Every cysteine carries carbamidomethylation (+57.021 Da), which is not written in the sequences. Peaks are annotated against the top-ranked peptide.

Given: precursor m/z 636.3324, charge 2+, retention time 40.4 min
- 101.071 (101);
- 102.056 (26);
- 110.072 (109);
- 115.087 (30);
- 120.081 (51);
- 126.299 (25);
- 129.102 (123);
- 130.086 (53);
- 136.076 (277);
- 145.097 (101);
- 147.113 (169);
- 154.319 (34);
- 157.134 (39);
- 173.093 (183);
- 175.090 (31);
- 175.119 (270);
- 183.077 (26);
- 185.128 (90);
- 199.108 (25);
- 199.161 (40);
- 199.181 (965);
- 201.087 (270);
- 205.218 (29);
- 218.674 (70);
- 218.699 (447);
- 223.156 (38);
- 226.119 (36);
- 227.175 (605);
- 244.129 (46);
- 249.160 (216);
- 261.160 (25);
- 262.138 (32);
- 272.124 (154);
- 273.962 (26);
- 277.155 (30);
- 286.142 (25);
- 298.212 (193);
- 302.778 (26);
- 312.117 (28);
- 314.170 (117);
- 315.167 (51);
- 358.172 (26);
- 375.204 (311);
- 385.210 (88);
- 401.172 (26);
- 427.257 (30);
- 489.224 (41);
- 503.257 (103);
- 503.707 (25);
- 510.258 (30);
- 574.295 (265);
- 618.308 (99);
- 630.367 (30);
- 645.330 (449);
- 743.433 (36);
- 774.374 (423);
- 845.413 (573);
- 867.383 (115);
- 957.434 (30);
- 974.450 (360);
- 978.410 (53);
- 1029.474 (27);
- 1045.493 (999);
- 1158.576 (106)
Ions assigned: [(175.12, "y1+"), (375.20, "y3+"), (503.26, "y4+"), (574.30, "y5+"), (645.33, "y6+"), (774.37, "y7+"), (845.41, "y8+"), (974.45, "y9+"), (1045.49, "y10+"), (1158.58, "y11+"), (227.18, "b2+"), (298.21, "b3+"), (427.26, "b4+"), (358.17, "y3-NH3+"), (957.43, "y9-NH3+"), (199.18, "a2+"), (157.13, "LA-CO internal"), (173.09, "AE-CO internal"), (183.08, "AE-H2O internal"), (185.13, "LA internal"), (201.09, "AE internal"), (272.12, "AEA internal"), (314.17, "LAE internal"), (385.21, "LAEA internal"), (101.07, "Q immonium"), (102.06, "E immonium")]
First choice: ILAEAEAAQAER
Probability: 99%
Theoretical neutral mass: 1270.6517 Da; Explained intensity: 72%; Protein match: Limpet, isoform K (Lmpt, Q7KUQ6); Position in protein: 254-265; Organism: Drosophila melanogaster; Measured neutral mass: 1270.650 Da

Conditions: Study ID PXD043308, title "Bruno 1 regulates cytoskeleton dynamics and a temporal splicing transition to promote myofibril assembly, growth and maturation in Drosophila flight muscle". Species of origin: Drosophila melanogaster. Sample conditions: material: flight muscle. The peptides result from digestion with trypsin. Instrument: Q Exactive HF, HCD.